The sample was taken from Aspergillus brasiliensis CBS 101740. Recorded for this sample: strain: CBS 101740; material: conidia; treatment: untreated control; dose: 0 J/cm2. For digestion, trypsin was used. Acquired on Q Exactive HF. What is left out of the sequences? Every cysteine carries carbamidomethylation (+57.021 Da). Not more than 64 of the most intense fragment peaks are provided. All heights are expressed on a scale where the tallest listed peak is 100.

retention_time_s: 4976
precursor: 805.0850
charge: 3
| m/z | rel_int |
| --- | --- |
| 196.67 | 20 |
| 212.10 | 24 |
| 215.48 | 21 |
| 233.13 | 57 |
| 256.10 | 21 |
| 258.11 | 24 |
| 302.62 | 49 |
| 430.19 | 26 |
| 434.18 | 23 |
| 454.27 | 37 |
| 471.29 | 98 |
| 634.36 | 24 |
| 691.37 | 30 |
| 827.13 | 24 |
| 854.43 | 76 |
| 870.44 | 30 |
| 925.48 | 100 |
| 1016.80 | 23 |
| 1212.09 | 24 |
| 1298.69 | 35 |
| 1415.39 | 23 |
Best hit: ATQEMLTIINPYIAYGYPNLK (fairly high)
Error: -2.8 ppm
From protein: Ribosomal protein L30 ferredoxin-like fold domain-containing protein (ASPBRDRAFT_24561, A0A1L9UYV3)
Precursor neutral mass: 2412.233 Da
Peak assignments: y8 (925.48) | y4 (471.29) | y7 (854.43) | y4-NH3 (454.27) | y11 (1298.69) | y6 (691.37) | b8-H2O (870.44) | b4 (430.19) | y5 (634.36) | internal NP (212.10) | internal QE (258.11)